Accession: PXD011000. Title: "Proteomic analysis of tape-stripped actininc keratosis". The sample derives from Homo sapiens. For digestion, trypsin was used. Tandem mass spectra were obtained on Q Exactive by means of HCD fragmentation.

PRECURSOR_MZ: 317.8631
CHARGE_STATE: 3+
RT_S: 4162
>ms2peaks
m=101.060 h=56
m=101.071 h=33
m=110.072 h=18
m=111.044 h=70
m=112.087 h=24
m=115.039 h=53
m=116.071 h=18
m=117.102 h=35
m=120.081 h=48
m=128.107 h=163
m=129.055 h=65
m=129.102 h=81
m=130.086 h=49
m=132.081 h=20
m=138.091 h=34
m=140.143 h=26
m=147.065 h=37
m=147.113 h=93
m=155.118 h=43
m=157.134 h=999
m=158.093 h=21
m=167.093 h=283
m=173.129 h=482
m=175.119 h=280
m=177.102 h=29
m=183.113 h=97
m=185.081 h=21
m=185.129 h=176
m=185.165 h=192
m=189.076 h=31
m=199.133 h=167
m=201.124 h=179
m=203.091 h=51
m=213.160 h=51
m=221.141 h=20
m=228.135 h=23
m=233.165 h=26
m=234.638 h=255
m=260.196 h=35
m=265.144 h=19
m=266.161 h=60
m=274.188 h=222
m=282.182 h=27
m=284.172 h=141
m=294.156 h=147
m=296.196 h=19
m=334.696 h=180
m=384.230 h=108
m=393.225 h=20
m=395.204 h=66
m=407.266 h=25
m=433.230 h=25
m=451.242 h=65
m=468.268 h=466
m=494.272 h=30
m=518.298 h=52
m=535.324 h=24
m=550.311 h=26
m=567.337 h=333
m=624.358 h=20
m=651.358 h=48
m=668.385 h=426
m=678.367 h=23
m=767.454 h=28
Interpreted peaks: {"imm H": 110.07, "imm R-17": 112.09, "a2": 157.13, "y1-17": 158.09, "VT-28 internal": 173.13, "y1": 175.12, "VT-18 internal": 183.11, "b2": 185.13, "LV-28 internal": 185.17, "VT internal": 201.12, "LV internal": 213.16, "y3^2": 234.64, "VH[Carbamidomethyl]-28 internal": 266.16, "y2": 274.19, "y4^2": 284.17, "VH[Carbamidomethyl] internal": 294.16, "y5^2": 334.70, "y6^2": 384.23, "VH[Carbamidomethyl]V internal": 393.23, "TVH[Carbamidomethyl] internal": 395.20, "y3-17": 451.24, "y3": 468.27, "VTVH[Carbamidomethyl] internal": 494.27, "y4-17": 550.31, "y4": 567.34, "y5-17": 651.36, "y5": 668.39, "y6": 767.45}
Plausible peptides:
  ALVTVH[Carbamidomethyl]VR	high
Chemical formula: C42H74N14O11
Monoisotopic mass: 950.5661 Da
Precursor error: +1.4 ppm
Bonds covered: 6 of 7
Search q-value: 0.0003
Protein match: Desmocollin-3 (DSC3, Q14574)
Residues: 456-463
Organism: Homo sapiens